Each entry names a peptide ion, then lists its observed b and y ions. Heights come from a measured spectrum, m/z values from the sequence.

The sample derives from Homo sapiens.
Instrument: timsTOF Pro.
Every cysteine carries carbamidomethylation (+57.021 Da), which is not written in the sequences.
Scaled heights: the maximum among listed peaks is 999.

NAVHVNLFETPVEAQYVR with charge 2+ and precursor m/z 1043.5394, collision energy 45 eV
422.2146 757 b4
521.2831 529 b5
565.3093 375 y4
636.3464 521 y5
748.4100 999 b7
765.3890 896 y6
895.4785 478 b8
961.5101 213 y8
1024.5210 367 b9
1062.5579 287 y9
1125.5687 573 b10
1664.8643 198 y14

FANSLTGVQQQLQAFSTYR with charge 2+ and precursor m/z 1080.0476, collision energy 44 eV
420.1878 920 b4
526.2620 742 y4
634.3195 781 b6
673.3304 781 y5
691.3409 821 b7
744.3675 386 y6
872.4261 228 y7
918.4680 950 b9
985.5101 188 y8
1046.5265 257 b10
1113.5687 524 y9
1369.6859 336 y11
1415.7278 999 b13
1468.7543 495 y12
1626.8235 475 y14

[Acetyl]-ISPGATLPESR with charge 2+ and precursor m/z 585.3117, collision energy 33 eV
569.2930 555 b6
773.4152 673 y7
779.4298 438 b8
830.4366 999 y8
908.4724 294 b9
927.4894 294 y9

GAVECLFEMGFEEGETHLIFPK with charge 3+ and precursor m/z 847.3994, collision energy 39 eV
228.1343 538 b3
244.1656 476 y2
357.1768 256 b4
391.2340 496 y3
504.3181 85 y4
517.2075 228 b5
585.8113 321 y10^2+
617.4021 232 y5
630.2916 999 b6
650.3326 135 y11^2+
723.8668 360 y12^2+
752.3776 380 y13^2+
754.4610 345 y6
777.3600 380 b7
817.8978 352 y14^2+
855.5087 263 y7
882.4191 325 y15^2+
906.4026 178 b8
955.9533 879 y16^2+
984.5513 225 y8
1012.4953 252 y17^2+
1041.5728 349 y9
1092.5106 387 y18^2+
1094.4645 484 b10
1149.0164 383 b20^2+
1157.0320 438 y19^2+
1170.6154 399 y10
1299.6580 399 y11
1503.7478 112 y13

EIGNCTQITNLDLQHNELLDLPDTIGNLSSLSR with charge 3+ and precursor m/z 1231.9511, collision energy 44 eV
462.2671 999 y4
630.3331 894 y12^2+
662.3832 586 y6
675.2767 608 b6
776.4261 210 y7
833.4476 466 y8
916.4193 683 b8
990.9576 443 b17^2+
1047.4996 173 b18^2+
1104.0417 841 b19^2+
1161.5552 714 b20^2+
1218.0972 608 b21^2+
1244.5940 871 b11
1259.6591 83 y12
1372.7430 586 y13
1389.7170 676 y25^2+
1431.2029 586 b25^2+
1600.8541 75 y15

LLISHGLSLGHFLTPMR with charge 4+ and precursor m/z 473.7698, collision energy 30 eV
403.2122 999 y3
451.2393 906 y7^2+
496.3004 497 b10^2+
504.2599 562 y4
617.3439 360 y5
664.8608 273 y12^2+
733.3903 775 y13^2+
764.4124 371 y6
901.4713 442 y7
958.4927 126 y8
1071.5768 235 y9
1158.6089 109 y10
1328.7144 502 y12

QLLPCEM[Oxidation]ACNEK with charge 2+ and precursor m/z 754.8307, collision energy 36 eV
242.1499 999 b2
355.2340 436 b3
390.1983 368 y3
550.2289 661 y4
768.3015 676 y6
897.3441 488 y7
1057.3748 743 y8
1119.4631 488 b9
1154.4275 68 y9
1267.5116 608 y10